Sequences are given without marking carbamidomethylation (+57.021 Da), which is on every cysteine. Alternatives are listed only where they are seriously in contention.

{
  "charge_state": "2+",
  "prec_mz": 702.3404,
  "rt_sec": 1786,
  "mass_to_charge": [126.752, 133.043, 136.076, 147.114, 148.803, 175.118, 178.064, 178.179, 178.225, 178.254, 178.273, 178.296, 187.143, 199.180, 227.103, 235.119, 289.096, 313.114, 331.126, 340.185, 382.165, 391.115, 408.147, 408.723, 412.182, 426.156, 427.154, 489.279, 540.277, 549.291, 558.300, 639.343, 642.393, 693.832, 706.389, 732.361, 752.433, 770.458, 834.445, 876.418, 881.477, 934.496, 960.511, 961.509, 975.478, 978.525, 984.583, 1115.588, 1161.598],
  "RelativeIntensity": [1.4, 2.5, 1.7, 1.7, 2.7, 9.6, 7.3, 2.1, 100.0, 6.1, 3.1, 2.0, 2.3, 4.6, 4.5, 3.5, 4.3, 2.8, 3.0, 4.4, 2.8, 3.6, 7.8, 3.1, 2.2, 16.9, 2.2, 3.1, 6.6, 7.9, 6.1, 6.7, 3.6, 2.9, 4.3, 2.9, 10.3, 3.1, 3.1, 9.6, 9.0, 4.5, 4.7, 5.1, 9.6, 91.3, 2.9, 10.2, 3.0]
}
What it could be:
- CQHPELVYTTR (confidence 99%)
PTMs: only the fixed ones
Elemental formula: C60H94N18O19S
Explained intensity: 52%
Peak labels: a1 133.043, imm Y 136.076, y1 175.118, PE internal 227.103, HP internal 235.119, b2 289.096, PEL internal 340.185, b3-H2O 408.147, b3 426.156, y4 540.277, y9-H2O++ 549.291, y9++ 558.300, y5 639.343, parent-NH3++ 693.832, y6 752.433, y7 881.477, y8-H2O 960.511, y8-NH3 961.509, y8 978.525, y9 1115.588

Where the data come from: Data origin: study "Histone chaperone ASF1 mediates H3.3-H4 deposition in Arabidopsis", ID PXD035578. Taxonomy: Arabidopsis thaliana. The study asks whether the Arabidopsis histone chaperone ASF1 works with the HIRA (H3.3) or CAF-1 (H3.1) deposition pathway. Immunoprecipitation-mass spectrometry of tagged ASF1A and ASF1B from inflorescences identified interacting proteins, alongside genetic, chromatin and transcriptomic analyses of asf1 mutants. Sample details: strain: Col-0; method: IP-MS, 140 min gradient, Orbitrap. Digestion of the proteins employed trypsin. Fragmented by HCD.